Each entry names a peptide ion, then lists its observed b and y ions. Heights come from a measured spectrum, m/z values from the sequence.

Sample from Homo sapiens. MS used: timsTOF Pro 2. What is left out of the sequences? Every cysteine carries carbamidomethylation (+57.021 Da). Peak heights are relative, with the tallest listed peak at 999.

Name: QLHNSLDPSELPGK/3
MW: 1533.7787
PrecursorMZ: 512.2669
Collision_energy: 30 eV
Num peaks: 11
301.187 612 y3
364.203 999 y7 2+
414.271 752 y4
543.314 995 y5
580.284 220 b5
630.346 536 y6
666.333 463 b12 2+
693.368 454 b6
727.398 805 y7
808.395 486 b7
842.425 621 y8

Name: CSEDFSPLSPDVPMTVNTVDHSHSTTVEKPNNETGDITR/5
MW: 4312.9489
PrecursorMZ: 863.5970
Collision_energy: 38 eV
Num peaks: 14
389.251 927 y3
492.139 849 b4
561.299 614 y5
639.208 483 b5
662.347 659 y6
726.240 999 b6
936.377 372 b8
993.480 901 y18 2+
1023.409 431 b9
1116.528 561 y10
1235.489 379 b11
1276.602 862 y23 2+
1376.660 633 y25 2+
1472.734 940 y13

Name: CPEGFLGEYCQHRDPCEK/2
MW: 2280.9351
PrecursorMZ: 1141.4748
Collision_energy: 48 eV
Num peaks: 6
436.186 783 y3
533.239 999 y4
591.223 524 b5
1053.435 490 b9
1069.484 64 y8
1213.465 588 b10

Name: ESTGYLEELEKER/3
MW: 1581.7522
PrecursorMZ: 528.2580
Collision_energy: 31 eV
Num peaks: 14
402.217 518 y6 2+
432.257 368 y3
466.738 462 y7 2+
523.280 597 y8 2+
561.299 556 y4
604.812 999 y9 2+
633.322 379 y10 2+
674.383 312 y5
683.846 639 y11 2+
727.362 639 y12 2+
780.341 398 b7
803.426 360 y6
932.468 398 y7
1045.552 319 y8

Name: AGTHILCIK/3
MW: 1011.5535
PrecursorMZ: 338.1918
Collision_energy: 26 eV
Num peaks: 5
392.231 744 y6 2+
420.228 422 y3
533.312 999 y4
646.396 669 y5
783.455 422 y6

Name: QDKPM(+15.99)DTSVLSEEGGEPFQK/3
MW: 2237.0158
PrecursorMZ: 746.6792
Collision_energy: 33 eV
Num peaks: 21
416.679 631 b7 2+
519.293 861 y4
554.251 712 y10 2+
566.271 218 b10 2+
616.276 239 b5
648.335 287 y5
674.308 550 b12 2+
705.357 376 y6
731.303 324 b6
762.378 918 y7
795.851 999 b15 2+
832.351 453 b7
860.373 473 b16 2+
891.421 574 y8
919.383 218 b8
933.925 550 y17 2+
982.433 849 b18 2+
1018.451 133 b9
1020.463 829 y9
1107.495 655 y10
1131.535 538 b10

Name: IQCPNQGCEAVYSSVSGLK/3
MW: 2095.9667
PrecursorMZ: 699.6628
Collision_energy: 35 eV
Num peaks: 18
402.181 367 b3
404.250 454 y4
420.727 751 y8 2+
470.261 136 y9 2+
505.779 627 y10 2+
590.351 578 y6
650.316 446 y12 2+
677.383 999 y7
741.335 648 b6
798.356 512 b7
840.446 524 y8
928.419 512 y17 2+
939.515 719 y9
958.387 512 b8
1010.552 227 y10
1087.430 103 b9
1139.594 392 y11
1158.467 471 b10